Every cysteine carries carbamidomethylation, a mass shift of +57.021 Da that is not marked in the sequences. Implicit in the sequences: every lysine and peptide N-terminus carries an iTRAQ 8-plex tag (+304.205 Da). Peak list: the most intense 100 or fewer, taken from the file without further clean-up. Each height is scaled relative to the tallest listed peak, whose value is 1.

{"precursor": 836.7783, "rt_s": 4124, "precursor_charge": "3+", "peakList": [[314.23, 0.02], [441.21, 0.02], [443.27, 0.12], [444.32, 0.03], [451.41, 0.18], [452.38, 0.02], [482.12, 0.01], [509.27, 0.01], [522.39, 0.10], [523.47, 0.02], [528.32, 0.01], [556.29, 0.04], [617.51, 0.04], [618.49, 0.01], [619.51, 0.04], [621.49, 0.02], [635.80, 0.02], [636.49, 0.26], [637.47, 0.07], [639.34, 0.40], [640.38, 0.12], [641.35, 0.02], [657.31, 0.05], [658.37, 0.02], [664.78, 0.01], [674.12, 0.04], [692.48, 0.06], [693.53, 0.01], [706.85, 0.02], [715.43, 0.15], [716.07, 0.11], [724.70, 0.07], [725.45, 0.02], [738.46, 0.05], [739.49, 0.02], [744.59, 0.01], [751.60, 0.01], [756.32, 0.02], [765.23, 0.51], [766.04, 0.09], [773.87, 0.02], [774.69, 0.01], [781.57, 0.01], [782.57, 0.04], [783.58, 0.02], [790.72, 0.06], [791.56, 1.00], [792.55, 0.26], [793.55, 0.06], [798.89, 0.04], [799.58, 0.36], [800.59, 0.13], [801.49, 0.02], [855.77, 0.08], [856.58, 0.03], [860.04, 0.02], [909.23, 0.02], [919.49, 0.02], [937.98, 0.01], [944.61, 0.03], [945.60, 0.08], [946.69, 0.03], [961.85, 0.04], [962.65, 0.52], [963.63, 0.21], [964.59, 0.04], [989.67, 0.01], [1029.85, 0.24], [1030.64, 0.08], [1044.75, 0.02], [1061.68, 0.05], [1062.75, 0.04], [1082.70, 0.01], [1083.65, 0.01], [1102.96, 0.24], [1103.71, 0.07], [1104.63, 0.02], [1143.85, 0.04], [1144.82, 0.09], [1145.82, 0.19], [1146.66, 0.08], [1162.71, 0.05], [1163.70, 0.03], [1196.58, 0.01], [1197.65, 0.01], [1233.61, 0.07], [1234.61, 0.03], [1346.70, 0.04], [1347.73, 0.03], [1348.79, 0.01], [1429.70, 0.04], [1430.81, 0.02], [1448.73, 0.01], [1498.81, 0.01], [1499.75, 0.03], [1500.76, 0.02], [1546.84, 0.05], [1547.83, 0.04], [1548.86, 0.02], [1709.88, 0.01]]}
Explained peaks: {"451.41": "y1", "452.38": "y1 isotope", "522.39": "y2", "523.47": "y2 isotope", "617.51": "b8(2+)", "619.51": "y3-NH3", "636.49": "y3", "637.47": "y3 isotope", "674.12": "b9(2+)", "692.48": "b3", "693.53": "b3 isotope", "715.43": "b10-H2O(2+)", "724.70": "b10(2+)", "765.23": "b11-H2O(2+)", "782.57": "y4-NH3", "783.58": "y4-NH3 isotope", "791.56": "b4", "792.55": "b4 isotope", "799.58": "y4", "800.59": "y4 isotope", "855.77": "b12(2+)", "944.61": "y5-H2O", "945.60": "y5-NH3", "946.69": "y5-NH3 isotope", "962.65": "y5", "963.63": "y5 isotope", "1029.85": "b15(2+)", "1061.68": "y6", "1062.75": "y6 isotope", "1144.82": "y7-H2O", "1145.82": "y7-NH3", "1146.66": "y7-NH3 isotope", "1162.71": "y7", "1163.70": "y7 isotope", "1233.61": "b8", "1234.61": "b8 isotope", "1346.70": "b9", "1347.73": "b9 isotope", "1546.84": "b11", "1547.83": "b11 isotope"}
Candidates:
1. CNLVPTDEITVYYNAK, probability 99%
Mods: only the fixed ones | Elemental formula: C98[13C]14H178N26[15N]2O34S | Calculated monoisotopic mass: 2507.3191 Da | Precursor mass error: -2.4 ppm | Share of listed intensity explained: 69% | Bond coverage: 10 of 15 | From protein: Isoleucine--tRNA ligase, cytoplasmic (Iars1, F1LS86) | Protein positions: 1001-1016 | Observed mass: 2507.313 Da | Residues whose order the peaks leave open: C1-L3, P5-E8

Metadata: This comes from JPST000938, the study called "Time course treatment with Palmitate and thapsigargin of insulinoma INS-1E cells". The sample derives from Rattus rattus. The sample: material: INS-1E insulinoma cells; strain: INS-1E. Proteins were proteolysed with trypsin. Instrument = LTQ Orbitrap Velos; fragmentation = CID. Fragment tolerance: 0.5 m/z.